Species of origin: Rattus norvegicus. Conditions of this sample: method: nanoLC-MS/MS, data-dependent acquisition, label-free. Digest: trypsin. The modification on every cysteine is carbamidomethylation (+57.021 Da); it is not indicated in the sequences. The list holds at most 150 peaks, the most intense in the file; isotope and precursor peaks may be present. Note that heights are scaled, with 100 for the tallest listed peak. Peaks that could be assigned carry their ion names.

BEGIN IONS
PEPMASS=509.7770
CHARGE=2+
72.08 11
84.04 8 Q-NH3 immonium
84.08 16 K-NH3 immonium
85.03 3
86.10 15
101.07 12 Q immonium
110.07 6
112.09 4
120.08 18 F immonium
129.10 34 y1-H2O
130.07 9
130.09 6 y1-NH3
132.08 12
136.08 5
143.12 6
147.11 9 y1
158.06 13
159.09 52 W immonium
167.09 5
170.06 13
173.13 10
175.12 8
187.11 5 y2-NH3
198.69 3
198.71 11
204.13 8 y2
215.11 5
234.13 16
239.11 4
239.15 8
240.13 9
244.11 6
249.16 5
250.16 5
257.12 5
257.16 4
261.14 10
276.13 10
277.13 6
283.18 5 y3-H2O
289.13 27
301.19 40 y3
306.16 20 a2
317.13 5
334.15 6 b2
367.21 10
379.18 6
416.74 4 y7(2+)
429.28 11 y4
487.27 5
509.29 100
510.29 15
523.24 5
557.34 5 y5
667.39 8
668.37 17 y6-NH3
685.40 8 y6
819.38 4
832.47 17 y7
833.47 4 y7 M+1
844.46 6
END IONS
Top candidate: WFQQKPGK
Est. probability: 0.99
Lower-ranked matches: none
Mods: none; Molecular formula: C49H71N13O11; Monoisotopic mass: 1017.5396 Da; Intensity explained: 42%; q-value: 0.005; Order not fixed by the main ion series: none